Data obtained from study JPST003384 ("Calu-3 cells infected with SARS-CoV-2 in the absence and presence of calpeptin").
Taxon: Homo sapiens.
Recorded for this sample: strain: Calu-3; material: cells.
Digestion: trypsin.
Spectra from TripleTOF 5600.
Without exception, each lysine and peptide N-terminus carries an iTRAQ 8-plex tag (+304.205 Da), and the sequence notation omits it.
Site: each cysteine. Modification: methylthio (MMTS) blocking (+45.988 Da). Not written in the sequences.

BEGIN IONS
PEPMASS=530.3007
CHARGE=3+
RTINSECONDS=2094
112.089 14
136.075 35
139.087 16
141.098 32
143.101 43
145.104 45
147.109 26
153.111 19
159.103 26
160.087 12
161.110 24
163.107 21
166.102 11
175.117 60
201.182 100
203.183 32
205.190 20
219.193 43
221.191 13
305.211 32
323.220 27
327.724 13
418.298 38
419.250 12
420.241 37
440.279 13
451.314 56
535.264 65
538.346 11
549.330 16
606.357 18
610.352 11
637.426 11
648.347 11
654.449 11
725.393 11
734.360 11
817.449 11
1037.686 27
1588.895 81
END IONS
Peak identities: y1+ (175.117), tag ion (305.211), y5++ (327.724), b1+ (420.241), b2+ (535.264), y5-NH3+ (637.426), b3+ (648.347), y5+ (654.449), p+ (1588.895)
Putative IDs:
1) DDITGEPLIRR (very strong, 99%)
PTMs: only the fixed ones | Calculated monoisotopic mass: 1587.8887 Da | Precursor mass error: -5.3 ppm | Cleavages seen: 5 of 10 | Taxon: Homo sapiens | Precursor neutral mass: 1587.880 Da | Stretches of unproven order: T4-E6, P7-R10